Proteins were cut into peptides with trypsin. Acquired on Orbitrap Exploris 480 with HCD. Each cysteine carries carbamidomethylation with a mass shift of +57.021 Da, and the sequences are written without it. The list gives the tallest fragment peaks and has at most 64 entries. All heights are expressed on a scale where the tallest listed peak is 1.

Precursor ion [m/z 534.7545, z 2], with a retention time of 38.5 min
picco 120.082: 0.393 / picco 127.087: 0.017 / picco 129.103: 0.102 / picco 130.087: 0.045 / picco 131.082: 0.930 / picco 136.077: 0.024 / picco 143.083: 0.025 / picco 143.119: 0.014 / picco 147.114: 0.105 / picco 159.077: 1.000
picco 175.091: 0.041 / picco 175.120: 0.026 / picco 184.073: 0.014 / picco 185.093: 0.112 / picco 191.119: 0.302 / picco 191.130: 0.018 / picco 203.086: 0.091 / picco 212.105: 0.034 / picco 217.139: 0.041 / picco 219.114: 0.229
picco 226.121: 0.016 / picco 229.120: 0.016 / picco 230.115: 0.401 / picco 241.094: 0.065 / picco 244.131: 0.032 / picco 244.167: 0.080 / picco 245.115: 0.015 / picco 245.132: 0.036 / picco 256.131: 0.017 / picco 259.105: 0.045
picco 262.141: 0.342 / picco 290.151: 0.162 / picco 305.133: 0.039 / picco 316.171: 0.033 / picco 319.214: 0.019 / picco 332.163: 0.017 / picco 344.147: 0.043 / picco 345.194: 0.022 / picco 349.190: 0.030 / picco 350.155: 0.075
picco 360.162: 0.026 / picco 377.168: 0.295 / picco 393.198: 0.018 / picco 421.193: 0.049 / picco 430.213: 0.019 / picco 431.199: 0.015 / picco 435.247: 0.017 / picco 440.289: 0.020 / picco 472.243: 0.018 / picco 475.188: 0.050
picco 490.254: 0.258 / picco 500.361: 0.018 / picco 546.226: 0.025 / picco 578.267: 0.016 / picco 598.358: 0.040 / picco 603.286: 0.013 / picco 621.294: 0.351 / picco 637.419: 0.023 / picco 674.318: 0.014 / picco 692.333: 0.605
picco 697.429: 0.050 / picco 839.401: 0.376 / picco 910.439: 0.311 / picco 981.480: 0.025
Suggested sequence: SAAFAMIDDK [99%]
Intensity explained: 90%; Bonds covered: 9 of 9; Measured neutral mass: 1067.494 Da; Residues the ladder does not order: none
Fragment ions:
m/z 147.114: y1
m/z 262.141: y2
m/z 377.168: y3
m/z 490.254: y4
m/z 621.294: y5
m/z 692.333: y6
m/z 839.401: y7
m/z 910.439: y8
m/z 981.480: y9
m/z 159.077: b2
m/z 230.115: b3
m/z 129.103: y1-H2O
m/z 130.087: y1-NH3
m/z 244.131: y2-H2O
m/z 245.115: y2-NH3
m/z 472.243: y4-H2O
m/z 603.286: y5-H2O
m/z 674.318: y6-H2O
m/z 212.105: b3-H2O
m/z 430.213: b5-H2O
m/z 131.082: a2
m/z 143.083: int(AA)
m/z 175.091: int(AM-CO)
m/z 191.119: int(AF-CO)
m/z 203.086: int(AM)
m/z 217.139: int(MI-CO)
m/z 219.114: int(AF)
m/z 229.120: int(ID)
m/z 245.132: int(MI)
m/z 290.151: int(AAF)
m/z 316.171: int(AMI)
m/z 344.147: int(IDD)
m/z 350.155: int(FAM)
m/z 360.162: int(MID)
m/z 421.193: int(AFAM)
m/z 431.199: int(AMID)
m/z 475.188: int(MIDD)
m/z 120.082: imm F